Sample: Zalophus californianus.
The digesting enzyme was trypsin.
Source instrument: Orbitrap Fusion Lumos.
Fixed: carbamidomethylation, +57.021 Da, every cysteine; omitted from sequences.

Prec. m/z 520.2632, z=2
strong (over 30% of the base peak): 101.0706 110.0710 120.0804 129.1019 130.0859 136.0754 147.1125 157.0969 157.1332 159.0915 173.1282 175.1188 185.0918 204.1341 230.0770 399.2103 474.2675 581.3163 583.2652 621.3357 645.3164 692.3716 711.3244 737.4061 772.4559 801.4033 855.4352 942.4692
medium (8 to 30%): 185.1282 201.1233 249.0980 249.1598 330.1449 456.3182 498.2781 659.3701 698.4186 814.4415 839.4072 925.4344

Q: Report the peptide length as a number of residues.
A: A total of 10 residues.

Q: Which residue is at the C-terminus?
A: Lysine, written K.

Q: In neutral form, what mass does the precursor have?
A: 1038.512 Da [(m/z − 1.00728) × 2].

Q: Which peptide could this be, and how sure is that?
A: PSYAFGNVGK (secure, 99%)

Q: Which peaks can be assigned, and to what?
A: [(147.1125, "y(1)"), (204.1341, "y(2)"), (474.2675, "y(5)"), (621.3357, "y(6)"), (692.3716, "y(7)"), (855.4352, "y(8)"), (942.4692, "y(9)"), (185.0918, "b(2)"), (129.1019, "y(1)-18"), (130.0859, "y(1)-17"), (925.4344, "y(9)-17"), (330.1449, "b(3)-18"), (157.0969, "a(2)"), (120.0804, "imm(F)"), (136.0754, "imm(Y)")]

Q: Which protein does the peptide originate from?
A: peptidylprolyl isomerase (FKBP4, A0A6J2CYV9), residues 223 to 232.

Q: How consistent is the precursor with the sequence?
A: Using the theoretical m/z of 520.2640, one obtains an error of -1.5 ppm.